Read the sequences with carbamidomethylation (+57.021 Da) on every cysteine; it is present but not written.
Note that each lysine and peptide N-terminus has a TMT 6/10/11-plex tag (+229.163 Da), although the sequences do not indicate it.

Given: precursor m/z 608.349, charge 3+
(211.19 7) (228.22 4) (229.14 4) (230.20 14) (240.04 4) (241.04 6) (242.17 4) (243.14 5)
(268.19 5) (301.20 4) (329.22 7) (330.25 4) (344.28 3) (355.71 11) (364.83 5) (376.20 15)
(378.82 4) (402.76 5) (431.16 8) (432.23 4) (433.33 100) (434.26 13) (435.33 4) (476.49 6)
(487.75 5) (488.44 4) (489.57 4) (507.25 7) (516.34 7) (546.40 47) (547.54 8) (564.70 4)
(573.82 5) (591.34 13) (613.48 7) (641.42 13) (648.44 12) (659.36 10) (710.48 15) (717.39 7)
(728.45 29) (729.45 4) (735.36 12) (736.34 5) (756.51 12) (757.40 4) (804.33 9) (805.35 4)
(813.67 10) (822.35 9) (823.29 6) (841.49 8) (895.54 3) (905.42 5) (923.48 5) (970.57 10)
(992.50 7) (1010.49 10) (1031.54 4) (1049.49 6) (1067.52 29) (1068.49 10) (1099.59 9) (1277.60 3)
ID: VFDGSSTSGPLLGK
Assignment confidence: 99%
Modified residues: only the fixed ones
Calculated mass: 1822.0242 Da
Bond coverage: 12 of 13
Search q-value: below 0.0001
Source protein: CUB and zona pellucida-like domain-containing protein 1 (Cuzd1, P70412)
Position in protein: 92-105
Taxon: Mus musculus
Neutral mass: 1822.025 Da
Matched peaks: 301.20 is a1, 329.22 is b1, 376.20 is y1, 378.82 is y5²⁺, 433.33 is y2, 434.26 is y2 M+1, 546.40 is y3, 547.54 is y3 M+1, 573.82 is b10-H2O²⁺, 591.34 is b3, 641.42 is y4-H2O, 648.44 is b4, 659.36 is y4, 717.39 is b5-H2O, 735.36 is b5, 736.34 is b5 M+1, 756.51 is y5, 757.40 is y5 M+1, 804.33 is b6-H2O, 805.35 is b6-H2O M+1, 813.67 is y6, 822.35 is b6, 823.29 is b6 M+1, 905.42 is b7-H2O, 923.48 is b7, 992.50 is b8-H2O, 1010.49 is b8, 1049.49 is b9-H2O, 1067.52 is b9, 1068.49 is b9 M+1, 1277.60 is b11

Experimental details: The sample derives from Mus musculus. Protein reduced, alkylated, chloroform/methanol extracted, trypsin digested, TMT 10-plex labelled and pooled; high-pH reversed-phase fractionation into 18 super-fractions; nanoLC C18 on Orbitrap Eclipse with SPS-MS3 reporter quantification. Digestion was done with trypsin. These spectra were measured on Orbitrap Eclipse. Fragments were measured at unit resolution, so match them within 0.5 m/z.